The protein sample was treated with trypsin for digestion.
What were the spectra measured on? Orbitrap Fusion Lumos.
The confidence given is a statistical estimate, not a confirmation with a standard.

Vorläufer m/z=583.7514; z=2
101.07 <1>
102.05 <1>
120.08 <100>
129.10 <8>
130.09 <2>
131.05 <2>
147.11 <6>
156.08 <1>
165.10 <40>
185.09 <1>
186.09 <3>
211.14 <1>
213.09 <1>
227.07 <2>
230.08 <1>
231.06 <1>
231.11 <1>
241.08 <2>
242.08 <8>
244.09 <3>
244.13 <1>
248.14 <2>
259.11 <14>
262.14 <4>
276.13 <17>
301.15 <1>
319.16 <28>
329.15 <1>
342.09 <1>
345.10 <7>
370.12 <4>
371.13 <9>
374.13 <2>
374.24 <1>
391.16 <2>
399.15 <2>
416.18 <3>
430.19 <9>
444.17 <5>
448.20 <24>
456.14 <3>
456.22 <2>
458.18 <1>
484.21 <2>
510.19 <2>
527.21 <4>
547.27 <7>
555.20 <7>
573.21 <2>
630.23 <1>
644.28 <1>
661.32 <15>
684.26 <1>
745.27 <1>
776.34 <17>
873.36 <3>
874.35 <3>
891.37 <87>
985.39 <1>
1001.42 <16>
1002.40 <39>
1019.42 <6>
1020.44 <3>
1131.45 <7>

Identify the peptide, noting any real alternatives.
FQDDNVEGDK, probability 0.99

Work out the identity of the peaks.
- imm. Q, 101.07
- imm. E, 102.05
- imm. F, 120.08
- y1-H2O+, 129.10
- y1-NH3+, 130.09
- y1+, 147.11
- int. DN, 230.08
- int. DD, 231.06
- int. QD, 244.09
- a2+, 248.14
- b2-NH3+, 259.11
- y2+, 262.14
- b2+, 276.13
- y3-H2O+, 301.15
- y3+, 319.16
- int. DNV, 329.15
- int. DDN, 345.10
- b3-NH3+, 374.13
- b3+, 391.16
- y4-H2O+, 430.19
- int. DDNV, 444.17
- y4+, 448.20
- int. DNVE, 458.18
- y5+, 547.27
- y6-NH3+, 644.28
- y6+, 661.32
- y7+, 776.34
- y8-H2O+, 873.36
- y8-NH3+, 874.35
- y8+, 891.37
- y9-H2O+, 1001.42
- y9+, 1019.42

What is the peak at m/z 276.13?
The identity of the m/z 276.13 peak is b2+: the first 2 residues (FQ), charge 1+.

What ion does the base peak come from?
That peak, m/z 120.08, is imm. F: the immonium ion of phenylalanine.

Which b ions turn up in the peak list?
b2 and b3.